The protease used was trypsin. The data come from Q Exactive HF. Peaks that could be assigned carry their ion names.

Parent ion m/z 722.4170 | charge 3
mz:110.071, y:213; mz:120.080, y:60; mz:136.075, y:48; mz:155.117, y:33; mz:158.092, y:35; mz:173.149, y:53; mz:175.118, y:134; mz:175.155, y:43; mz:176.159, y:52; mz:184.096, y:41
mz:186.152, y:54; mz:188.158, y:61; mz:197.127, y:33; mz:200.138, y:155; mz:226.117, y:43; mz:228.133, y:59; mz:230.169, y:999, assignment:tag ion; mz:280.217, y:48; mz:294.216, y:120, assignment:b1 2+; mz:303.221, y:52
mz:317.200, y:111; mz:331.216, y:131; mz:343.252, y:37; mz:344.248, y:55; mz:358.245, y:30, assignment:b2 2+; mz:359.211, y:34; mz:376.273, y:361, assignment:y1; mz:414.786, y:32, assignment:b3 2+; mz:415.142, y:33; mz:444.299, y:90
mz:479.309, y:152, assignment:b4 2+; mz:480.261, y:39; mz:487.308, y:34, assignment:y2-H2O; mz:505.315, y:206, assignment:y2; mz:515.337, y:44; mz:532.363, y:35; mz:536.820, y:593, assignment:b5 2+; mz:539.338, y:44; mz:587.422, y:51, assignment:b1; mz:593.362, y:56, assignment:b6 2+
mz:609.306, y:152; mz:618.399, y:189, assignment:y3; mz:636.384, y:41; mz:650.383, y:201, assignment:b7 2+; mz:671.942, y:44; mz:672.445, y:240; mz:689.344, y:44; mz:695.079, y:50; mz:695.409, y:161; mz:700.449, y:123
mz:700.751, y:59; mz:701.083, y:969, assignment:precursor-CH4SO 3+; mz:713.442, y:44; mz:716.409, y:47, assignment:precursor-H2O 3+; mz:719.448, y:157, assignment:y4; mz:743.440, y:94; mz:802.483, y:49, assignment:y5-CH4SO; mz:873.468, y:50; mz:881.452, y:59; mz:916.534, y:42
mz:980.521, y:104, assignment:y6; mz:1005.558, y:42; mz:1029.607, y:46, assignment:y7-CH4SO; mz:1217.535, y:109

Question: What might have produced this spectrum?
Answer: [+229.1629]-K[+229.1629]QIEDLNM[+15.9949]TLEK[+229.1629]
Assignment confidence: 99%
Also possible: -

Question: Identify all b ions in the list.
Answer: b1, b2, b3, b4, b5, b6 and b7.